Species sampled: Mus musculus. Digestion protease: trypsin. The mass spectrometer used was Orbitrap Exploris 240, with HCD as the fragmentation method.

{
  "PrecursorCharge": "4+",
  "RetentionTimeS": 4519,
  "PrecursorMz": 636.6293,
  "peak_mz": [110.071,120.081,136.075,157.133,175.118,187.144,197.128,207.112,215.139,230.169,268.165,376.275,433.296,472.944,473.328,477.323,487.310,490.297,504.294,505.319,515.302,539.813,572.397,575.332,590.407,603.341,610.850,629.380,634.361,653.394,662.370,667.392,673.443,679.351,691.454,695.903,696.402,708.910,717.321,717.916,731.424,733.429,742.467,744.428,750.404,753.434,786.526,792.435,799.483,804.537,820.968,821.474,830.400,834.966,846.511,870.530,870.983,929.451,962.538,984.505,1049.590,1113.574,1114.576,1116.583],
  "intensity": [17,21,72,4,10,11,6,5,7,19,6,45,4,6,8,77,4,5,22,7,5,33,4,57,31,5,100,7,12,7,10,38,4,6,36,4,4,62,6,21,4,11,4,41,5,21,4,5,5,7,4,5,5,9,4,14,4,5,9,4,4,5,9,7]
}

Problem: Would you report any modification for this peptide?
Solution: Yes. Modification list: a TMT 6/10/11-plex tag on the N-terminus and a TMT 6/10/11-plex tag on K22.

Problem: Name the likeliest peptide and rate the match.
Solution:
1. (tmt)-ASAGLLGAHAAAITAYALTLTK(tmt), probability 99%

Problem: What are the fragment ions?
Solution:
| m/z | ion |
|---|---|
| 110.071 | imm. H |
| 136.075 | imm. Y |
| 187.144 | internal IT-CO |
| 197.128 | internal IT-H2O |
| 215.139 | internal IT |
| 230.169 | whole tag |
| 376.275 | y1+ |
| 477.323 | y2+ |
| 504.294 | b9++ |
| 539.813 | b10++ |
| 572.397 | y3-H2O+ |
| 575.332 | b11++ |
| 590.407 | y3+ |
| 610.850 | b12++ |
| 629.380 | b5+ |
| 667.392 | b13++ |
| 673.443 | y4-H2O+ |
| 691.454 | y4+ |
| 708.910 | b14-H2O++ |
| 717.916 | b14++ |
| 742.467 | b6+ |
| 744.428 | b15-H2O++ |
| 753.434 | b15++ |
| 786.526 | y5-H2O+ |
| 799.483 | b7+ |
| 804.537 | y5+ |
| 834.966 | b16++ |
| 870.530 | b8+ |

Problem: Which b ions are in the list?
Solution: b5, b6, b7, b8, b9, b10, b11, b12, b13, b14, b15 and b16.

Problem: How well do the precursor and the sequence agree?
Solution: The calculated m/z comes out at 636.6295, for an error of -0.3 ppm.

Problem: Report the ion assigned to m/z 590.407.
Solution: It is y3+ at m/z 590.407: the last 3 residues (LTK), charge 1+.

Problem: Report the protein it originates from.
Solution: Complement C4-A (C4a, A0AAQ4VMX2), residues 1175 to 1196; it is shared, with other genes numbering 4.